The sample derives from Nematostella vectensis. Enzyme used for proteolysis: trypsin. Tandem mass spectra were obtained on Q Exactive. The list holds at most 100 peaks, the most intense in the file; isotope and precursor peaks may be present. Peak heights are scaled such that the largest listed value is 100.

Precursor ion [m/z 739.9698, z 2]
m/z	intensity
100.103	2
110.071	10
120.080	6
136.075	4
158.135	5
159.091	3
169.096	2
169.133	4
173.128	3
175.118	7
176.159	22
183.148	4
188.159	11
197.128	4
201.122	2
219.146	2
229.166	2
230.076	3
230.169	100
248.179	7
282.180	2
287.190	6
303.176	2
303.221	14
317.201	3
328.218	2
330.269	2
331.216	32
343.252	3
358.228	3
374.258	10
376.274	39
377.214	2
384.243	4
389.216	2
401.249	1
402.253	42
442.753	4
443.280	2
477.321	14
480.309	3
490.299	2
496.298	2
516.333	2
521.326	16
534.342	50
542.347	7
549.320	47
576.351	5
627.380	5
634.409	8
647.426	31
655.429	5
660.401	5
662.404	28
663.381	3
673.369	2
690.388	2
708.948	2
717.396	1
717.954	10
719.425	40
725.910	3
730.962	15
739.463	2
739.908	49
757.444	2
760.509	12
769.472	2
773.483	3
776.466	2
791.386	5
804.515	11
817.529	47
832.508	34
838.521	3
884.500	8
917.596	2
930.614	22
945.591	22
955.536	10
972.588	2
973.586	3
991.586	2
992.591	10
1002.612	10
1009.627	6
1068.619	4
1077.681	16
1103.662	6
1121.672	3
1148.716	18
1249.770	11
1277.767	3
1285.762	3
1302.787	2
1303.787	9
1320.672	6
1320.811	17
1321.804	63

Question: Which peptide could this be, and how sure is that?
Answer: (+229.16)-TAFLGLLGTK(+229.16) (firm)

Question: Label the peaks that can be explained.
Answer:
m/z 120.080: Imm-F
m/z 230.169: cleaved tag
m/z 303.221: a1
m/z 331.216: b1
m/z 374.258: a2
m/z 376.274: y1
m/z 384.243: b2-H2O
m/z 389.216: int(AFLG)
m/z 402.253: b2
m/z 477.321: y2
m/z 516.333: y3-H2O
m/z 521.326: a3
m/z 534.342: y3
m/z 549.320: b3
m/z 634.409: a4
m/z 647.426: y4
m/z 662.404: b4
m/z 719.425: b5
m/z 730.962: p-H2O(2+)
m/z 760.509: y5
m/z 804.515: a6
m/z 817.529: y6
m/z 832.508: b6
m/z 917.596: a7
m/z 930.614: y7
m/z 945.591: b7
m/z 1002.612: b8
m/z 1077.681: y8
m/z 1103.662: b9
m/z 1148.716: y9

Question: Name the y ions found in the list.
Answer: y1, y2, y3, y4, y5, y6, y7, y8 and y9.

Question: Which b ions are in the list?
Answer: b1, b2, b3, b4, b5, b6, b7, b8 and b9.

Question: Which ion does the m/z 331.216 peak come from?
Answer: That's b1 at m/z 331.216, in other words the first residue (T), charge 1+.